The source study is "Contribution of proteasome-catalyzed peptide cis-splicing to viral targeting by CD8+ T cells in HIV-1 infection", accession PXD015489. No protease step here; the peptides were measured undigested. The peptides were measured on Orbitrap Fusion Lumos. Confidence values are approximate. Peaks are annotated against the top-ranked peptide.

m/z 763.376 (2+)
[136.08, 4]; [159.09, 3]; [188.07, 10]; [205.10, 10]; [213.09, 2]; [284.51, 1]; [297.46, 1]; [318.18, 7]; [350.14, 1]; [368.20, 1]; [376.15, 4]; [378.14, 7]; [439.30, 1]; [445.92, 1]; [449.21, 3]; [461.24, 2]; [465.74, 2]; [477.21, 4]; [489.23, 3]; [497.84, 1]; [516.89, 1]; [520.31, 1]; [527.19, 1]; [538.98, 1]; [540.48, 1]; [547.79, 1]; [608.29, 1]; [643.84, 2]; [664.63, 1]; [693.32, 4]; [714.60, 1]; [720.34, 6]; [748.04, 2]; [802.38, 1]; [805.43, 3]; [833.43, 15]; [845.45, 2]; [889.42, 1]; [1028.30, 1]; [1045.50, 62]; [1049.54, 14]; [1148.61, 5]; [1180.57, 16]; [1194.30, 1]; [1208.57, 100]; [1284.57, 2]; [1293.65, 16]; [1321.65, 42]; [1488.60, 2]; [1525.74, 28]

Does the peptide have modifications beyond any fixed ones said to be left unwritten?
Yes - cyclisation to pyroglutamate on the N-terminus.

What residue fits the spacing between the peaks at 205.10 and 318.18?
Delta = 113.08; match: leucine or isoleucine (L/I) (residue mass 113.08).

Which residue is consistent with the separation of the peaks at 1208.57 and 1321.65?
Peak-to-peak difference 113.08; matches leucine or isoleucine (L/I), residue mass 113.08.

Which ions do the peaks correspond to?
136.08 imm Y | 159.09 imm W | 205.10 y1+ | 213.09 a2+ | 318.18 y2+ | 350.14 a3+ | 376.15 internal-PDY | 378.14 b3+ | 449.21 a4+ | 465.74 b8++ | 477.21 b4+ | 489.23 internal-IPDY | 693.32 y5+ | 720.34 b6+ | 805.43 a7+ | 833.43 b7+ | 1045.50 b9+ | 1049.54 y8+ | 1148.61 y9+ | 1180.57 a10+ | 1208.57 b10+ | 1293.65 a11+ | 1321.65 b11+ | 1525.74 prec+

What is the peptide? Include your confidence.
* (pyro)-QEHVSRIPDYLW, probability 99%

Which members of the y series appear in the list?
y1, y2, y5, y8 and y9.

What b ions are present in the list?
b3, b4, b6, b7, b8, b9, b10 and b11.

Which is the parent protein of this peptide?
Lanosterol synthase (LSS, P48449), residues 359 to 370.

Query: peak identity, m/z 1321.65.
The ion b11+ gives the peak at m/z 1321.65; it corresponds to the first 11 residues (QEHVSRIPDYL), charge 1+.